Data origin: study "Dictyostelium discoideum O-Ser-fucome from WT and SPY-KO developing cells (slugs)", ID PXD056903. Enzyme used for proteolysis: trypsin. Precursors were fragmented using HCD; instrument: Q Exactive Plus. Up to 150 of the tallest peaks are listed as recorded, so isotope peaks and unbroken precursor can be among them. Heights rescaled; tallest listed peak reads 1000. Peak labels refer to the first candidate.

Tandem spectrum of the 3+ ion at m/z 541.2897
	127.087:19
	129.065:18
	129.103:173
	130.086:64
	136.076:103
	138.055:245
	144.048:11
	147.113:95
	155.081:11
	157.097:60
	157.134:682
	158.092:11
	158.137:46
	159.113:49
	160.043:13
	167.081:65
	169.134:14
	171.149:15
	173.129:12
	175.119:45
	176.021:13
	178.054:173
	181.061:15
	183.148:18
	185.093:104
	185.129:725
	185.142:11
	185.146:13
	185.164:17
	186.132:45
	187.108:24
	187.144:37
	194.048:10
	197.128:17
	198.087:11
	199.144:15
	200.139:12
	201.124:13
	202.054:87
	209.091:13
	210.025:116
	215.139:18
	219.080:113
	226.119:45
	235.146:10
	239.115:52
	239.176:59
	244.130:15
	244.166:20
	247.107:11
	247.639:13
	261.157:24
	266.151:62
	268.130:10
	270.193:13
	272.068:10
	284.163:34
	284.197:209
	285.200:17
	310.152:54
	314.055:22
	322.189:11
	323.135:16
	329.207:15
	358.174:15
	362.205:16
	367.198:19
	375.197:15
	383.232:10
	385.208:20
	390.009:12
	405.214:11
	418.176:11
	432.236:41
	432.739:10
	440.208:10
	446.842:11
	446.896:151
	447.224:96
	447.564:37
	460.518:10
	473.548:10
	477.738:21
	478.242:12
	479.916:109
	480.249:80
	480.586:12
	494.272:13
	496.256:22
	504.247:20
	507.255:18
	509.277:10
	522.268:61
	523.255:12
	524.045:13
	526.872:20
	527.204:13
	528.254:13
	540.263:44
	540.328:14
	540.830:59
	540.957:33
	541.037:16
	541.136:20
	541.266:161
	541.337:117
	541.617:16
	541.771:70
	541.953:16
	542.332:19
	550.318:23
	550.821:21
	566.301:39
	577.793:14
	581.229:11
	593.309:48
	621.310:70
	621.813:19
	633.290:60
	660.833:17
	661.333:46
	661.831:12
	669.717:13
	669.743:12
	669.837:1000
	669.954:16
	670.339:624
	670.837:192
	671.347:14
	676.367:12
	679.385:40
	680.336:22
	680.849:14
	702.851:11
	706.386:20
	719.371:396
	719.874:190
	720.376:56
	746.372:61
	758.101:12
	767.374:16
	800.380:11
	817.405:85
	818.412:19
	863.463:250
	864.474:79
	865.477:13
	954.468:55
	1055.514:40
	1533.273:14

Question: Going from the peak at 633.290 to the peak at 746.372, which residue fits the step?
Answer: A residue mass of 113.084, that of leucine or isoleucine (L/I), matches the observed gap of 113.082.

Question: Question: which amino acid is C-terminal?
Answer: Lysine, K.

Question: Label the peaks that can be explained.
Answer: 147.113 [y1 +K]; 261.157 [y2 +N]; 375.197 [y3 +N]; 504.247 [y4 +E]; 633.290 [y5 +E]; 746.372 [y6 +I]; 817.405 [y7 +A]; 954.468 [y8 +H]; 477.738 [y8^2]; 1055.514 [y9 +T]; 528.254 [y9^2]; 577.793 [y10^2 +V]; 621.310 [y11^2 +S]; 669.837 [y12^2 +P]; 446.896 [y12^3]; 719.371 [y13^2 +V]; 479.916 [y13^3]; 185.129 [b2 +AI]; 284.197 [b3 +V]; 129.103 [y1-18]; 130.086 [y1-17]; 244.130 [y2-17]; 358.174 [y3-17]; 800.380 [y7-17]; 660.833 [y12-18^2]; 661.333 [y12-17^2]; 157.134 [a2]; 157.097 [int PS-28]; 159.113 [int SV-28]; 167.081 [int PS-18]; 169.134 [int VP-28]; 173.129 [int VT-28]; 185.093 [int PS]; 187.108 [int SV]; 197.128 [int VP]; 201.124 [int VT]; 239.115 [int TH]; 266.151 [int VPS-18]; 284.163 [int VPS]; 310.152 [int THA]; 322.189 [int HAI]; 383.232 [int VPSV]; 385.208 [int PSVT]; 522.268 [int PSVTH]; 593.309 [int PSVTHA]; 158.137 [a2 iso1]; 285.200 [b3 iso1]; 478.242 [y8^2 iso1]; 480.249 [y13^3 iso1]; 480.586 [y13^3 iso2]; 621.813 [y11^2 iso1]; 661.831 [y12-17^2 iso1]; 670.339 [y12^2 iso1]; 670.837 [y12^2 iso2]; 719.874 [y13^2 iso1]; 720.376 [y13^2 iso2]; 818.412 [y7 iso1]

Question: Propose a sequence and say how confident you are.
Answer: AIVPSVTHAIEENNK
Posterior probability: 99%
Alternative assignments: none